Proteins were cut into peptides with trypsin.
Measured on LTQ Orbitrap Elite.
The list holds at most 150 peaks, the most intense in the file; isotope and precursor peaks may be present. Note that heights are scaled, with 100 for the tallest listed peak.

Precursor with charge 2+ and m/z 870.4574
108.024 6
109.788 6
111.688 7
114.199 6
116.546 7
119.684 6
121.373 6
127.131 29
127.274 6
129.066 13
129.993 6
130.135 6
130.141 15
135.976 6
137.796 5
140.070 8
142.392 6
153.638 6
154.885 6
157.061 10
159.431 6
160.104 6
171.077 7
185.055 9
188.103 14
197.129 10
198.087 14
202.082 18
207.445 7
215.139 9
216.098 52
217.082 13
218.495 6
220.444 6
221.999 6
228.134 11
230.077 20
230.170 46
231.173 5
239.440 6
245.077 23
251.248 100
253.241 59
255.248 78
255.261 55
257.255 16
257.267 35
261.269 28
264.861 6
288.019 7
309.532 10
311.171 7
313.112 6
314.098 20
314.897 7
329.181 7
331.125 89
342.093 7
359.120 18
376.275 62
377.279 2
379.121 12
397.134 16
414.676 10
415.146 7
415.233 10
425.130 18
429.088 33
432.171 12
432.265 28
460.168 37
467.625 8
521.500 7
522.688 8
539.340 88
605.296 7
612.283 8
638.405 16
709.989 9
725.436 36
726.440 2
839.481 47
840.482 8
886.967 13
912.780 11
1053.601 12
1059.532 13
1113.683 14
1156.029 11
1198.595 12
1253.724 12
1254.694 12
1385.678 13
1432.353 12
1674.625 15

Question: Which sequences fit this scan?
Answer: TNDEINTINSVYK[TMT6plex]
Assignment confidence: 99%

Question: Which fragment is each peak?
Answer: 331.125 is b3, 539.340 is y2, 376.275 is y1, 216.098 is b2, 839.481 is y5, 230.170 is whole tag, 460.168 is b4, 725.436 is y4, 127.131 is tag reporter, 314.098 is b3-NH3, 359.120 is internal NDE, 638.405 is y3, 130.141 is tag reporter, 198.087 is b2-H2O, 188.103 is a2, 432.171 is a4, 1053.601 is y7, 840.482 is y5 isotope, 329.181 is internal INT, 311.171 is internal INT-H2O, 313.112 is b3-H2O, 130.135 is tag reporter, 231.173 is whole tag isotope, 726.440 is y4 isotope, 377.279 is y1 isotope

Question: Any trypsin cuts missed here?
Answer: Zero.

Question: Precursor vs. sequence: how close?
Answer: The calculated m/z equals 870.4543; accordingly, the error equals +3.6 ppm.